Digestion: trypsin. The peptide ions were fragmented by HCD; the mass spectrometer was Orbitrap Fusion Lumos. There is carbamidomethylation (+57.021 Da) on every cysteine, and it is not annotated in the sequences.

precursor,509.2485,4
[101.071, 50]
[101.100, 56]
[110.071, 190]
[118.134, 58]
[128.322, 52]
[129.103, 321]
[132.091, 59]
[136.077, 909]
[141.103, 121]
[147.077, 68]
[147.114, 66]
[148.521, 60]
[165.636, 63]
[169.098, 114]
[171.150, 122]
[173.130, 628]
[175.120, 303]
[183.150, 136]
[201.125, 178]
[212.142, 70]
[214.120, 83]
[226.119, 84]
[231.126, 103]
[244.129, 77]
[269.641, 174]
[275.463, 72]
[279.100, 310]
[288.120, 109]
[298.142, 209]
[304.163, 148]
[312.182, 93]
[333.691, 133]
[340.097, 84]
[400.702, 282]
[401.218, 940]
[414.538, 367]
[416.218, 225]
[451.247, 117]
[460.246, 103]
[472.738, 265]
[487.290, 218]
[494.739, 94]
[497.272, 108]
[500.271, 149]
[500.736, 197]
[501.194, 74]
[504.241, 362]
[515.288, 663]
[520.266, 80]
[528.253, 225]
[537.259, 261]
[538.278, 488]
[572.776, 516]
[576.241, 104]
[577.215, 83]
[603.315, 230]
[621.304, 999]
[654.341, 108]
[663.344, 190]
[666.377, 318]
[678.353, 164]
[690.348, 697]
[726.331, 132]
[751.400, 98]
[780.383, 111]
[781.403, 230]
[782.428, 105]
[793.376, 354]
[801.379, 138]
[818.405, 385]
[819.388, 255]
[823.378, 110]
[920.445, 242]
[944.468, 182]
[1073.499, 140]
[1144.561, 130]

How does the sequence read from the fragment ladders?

From precursor m/z 509.2485 and charge 4+, the neutral mass comes to 2032.965 Da.

For the y series, read from the C-terminus and start from water plus a proton (19.018):
y1 175.120: +156.102 = R
y2 304.163: +129.043 = E
y3 401.218: +97.055 = P
y4 538.278: +137.060 = H
y5 666.377: +128.099 = K
y6 781.403: +115.026 = D
y7 944.468: +163.065 = Y
y8 1073.499: +129.031 = E
What is left from the last y ion to MH+: 960.47 = an unresolved gap

For the b series, read from the N-terminus and start from a proton (1.007):
b? 416.218: +415.211 = an unresolved gap
b? 515.288: +99.070 = V
b? 678.353: +163.065 = Y
b? 793.376: +115.023 = D

Joining the ladders at b 793.376 and y 1073.499: 168.10 = possibly A + P

Partial sequence: (415.211 Da)VYD(168.10 Da)EYDKHPER.

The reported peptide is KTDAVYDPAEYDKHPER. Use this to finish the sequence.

415.211 = KTDA (calculated 415.207)
168.10 = PA (calculated 168.090)
Whole peptide: calculated 2032.949 Da, measured 2032.965.

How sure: confident, 99%
Peak annotations: {"110.071": "imm. H", "136.077": "imm. Y", "141.103": "int PA-CO", "169.098": "int PA", "175.120": "y1", "212.142": "b2-H2O", "269.641": "y4(2+)", "279.100": "int YD", "288.120": "int TDA", "298.142": "int PAE", "304.163": "y2", "333.691": "y5(2+)", "401.218": "y3", "414.538": "y10(3+)", "416.218": "b4", "472.738": "y7(2+)", "487.290": "a5", "497.272": "b5-H2O", "515.288": "b5", "520.266": "y4-H2O", "528.253": "y8-H2O(2+)", "537.259": "y8(2+)", "538.278": "y4", "572.776": "y9(2+)", "621.304": "y10(2+)", "666.377": "y5", "678.353": "b6", "781.403": "y6", "793.376": "b7", "801.379": "y13-NH3(2+)", "944.468": "y7", "1073.499": "y8", "1144.561": "y9"}